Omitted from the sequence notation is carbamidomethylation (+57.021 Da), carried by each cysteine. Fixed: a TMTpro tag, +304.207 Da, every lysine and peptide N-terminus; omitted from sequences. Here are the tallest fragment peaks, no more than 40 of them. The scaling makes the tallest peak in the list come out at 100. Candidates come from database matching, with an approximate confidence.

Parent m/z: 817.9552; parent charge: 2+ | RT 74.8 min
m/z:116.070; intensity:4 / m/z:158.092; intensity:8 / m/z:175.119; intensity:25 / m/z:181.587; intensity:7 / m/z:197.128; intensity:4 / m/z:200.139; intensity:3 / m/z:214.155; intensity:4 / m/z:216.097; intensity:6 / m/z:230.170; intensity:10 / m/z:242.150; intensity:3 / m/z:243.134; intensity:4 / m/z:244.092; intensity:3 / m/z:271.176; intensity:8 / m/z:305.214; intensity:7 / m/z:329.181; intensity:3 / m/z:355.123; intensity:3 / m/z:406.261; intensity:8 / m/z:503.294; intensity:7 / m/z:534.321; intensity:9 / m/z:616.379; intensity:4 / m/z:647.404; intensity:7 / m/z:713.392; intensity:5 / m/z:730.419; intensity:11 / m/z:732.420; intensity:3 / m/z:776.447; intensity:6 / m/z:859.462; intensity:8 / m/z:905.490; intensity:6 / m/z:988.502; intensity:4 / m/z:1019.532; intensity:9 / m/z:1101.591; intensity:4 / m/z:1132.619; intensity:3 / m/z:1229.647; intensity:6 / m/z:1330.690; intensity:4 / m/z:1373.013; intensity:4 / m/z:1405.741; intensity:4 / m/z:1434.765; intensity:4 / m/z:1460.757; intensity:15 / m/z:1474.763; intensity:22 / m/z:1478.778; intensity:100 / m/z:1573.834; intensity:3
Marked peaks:
y1 +R: 175.12
y4 +SQL: 503.29
y5 +I: 616.38
y6 +N: 730.42
y7 +E: 859.46
y8 +E: 988.50
y9 +L: 1101.59
y10 +Q: 1229.65
b1 +T: 406.26
b2 +Q: 534.32
b3 +L: 647.40
b4 +E: 776.45
b5 +E: 905.49
b6 +N: 1019.53
b7 +I: 1132.62
y1-NH3: 158.09
y2-NH3: 271.18
y6-NH3: 713.39
b9-NH3: 1330.69
internal-ISQ: 329.18
intact tag: 305.21
Possible identities:
1. TQLEENISQLR (prob. 0.99)
Modifications: only the fixed ones | Chemical formula: C63[13C]7H120N18[15N]2O24 | Calculated mass: 1633.8960 Da | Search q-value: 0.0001 | Organism: Mus musculus | Order taken from the database: S8-L10

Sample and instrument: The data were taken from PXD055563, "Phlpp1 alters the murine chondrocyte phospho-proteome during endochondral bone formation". Organism of origin: Mus musculus. Cell lysis in SDS/TEAB, S-trap trypsin digestion, TMTpro labelling, basic pH fractionation into 12 concatenated fractions; part analysed as total proteome, rest Fe-NTA phosphopeptide enriched; nanoLC C18 120 min gradient, Orbitrap Eclipse DDA. Conditions of this sample: material: chondrocytes; extract: total protein (unenriched); fraction: 08. Proteins were digested with trypsin.